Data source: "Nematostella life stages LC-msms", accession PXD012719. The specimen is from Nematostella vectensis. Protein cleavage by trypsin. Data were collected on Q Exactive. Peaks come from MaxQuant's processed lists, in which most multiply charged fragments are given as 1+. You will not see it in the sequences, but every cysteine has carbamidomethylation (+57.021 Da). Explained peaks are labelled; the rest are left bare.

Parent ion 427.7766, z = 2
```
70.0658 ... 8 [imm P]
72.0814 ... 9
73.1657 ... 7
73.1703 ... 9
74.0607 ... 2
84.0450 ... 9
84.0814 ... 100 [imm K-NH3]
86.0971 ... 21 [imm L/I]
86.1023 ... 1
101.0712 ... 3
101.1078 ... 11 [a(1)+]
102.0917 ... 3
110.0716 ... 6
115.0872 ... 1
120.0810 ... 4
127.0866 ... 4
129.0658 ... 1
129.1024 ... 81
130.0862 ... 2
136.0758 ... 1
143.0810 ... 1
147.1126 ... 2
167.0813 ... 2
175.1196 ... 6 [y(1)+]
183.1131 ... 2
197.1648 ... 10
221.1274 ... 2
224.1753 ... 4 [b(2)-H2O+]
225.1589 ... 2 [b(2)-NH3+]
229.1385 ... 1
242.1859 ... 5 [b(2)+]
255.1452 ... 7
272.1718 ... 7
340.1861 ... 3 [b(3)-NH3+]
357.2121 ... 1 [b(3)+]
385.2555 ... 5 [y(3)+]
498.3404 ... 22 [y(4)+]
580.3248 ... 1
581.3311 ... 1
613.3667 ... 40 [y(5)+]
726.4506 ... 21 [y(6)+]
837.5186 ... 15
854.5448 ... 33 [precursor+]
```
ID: KIDLPIR
Reliability: favoured
Alternatives: KIDLIPR (outside chance)
These differ by one swap of neighbours.